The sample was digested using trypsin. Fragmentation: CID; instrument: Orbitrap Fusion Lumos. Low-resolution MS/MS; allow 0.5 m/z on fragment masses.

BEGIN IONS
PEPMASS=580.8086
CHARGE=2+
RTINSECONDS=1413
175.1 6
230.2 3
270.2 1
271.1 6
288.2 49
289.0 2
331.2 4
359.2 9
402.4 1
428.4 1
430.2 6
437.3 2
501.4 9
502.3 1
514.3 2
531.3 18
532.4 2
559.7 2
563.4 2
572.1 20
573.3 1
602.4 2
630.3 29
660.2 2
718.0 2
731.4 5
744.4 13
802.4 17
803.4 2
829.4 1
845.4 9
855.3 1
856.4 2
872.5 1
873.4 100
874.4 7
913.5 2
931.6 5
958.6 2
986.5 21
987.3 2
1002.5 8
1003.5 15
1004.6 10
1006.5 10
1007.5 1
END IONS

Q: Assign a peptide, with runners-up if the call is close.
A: (+229.16)-EAAENELR, 99%

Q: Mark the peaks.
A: 175.1 (y(1)), 271.1 (y(2)-NH3), 288.2 (y(2)), 331.2 (a(1)), 359.2 (b(1)), 430.2 (b(2)), 501.4 (b(3)), 502.3 (b(3) 13C), 514.3 (y(4)-NH3), 531.3 (y(4)), 532.4 (y(4) 13C), 572.1 (precursor-H2O²⁺), 602.4 (a(4)), 630.3 (b(4)), 731.4 (y(6)), 744.4 (b(5)), 802.4 (y(7)), 803.4 (y(7) 13C), 845.4 (a(6)), 873.4 (b(6)), 874.4 (b(6) 13C), 986.5 (b(7)), 987.3 (b(7) 13C)

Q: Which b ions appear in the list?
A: b1, b2, b3, b4, b5, b6 and b7.

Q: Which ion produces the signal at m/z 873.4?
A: m/z 873.4 is labelled b(6), which refers to the first 6 residues (EAAENE), charge 1+.

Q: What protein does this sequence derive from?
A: Isoform 3 of Dystonin (DST, Q03001-3), residues 1166 to 1173.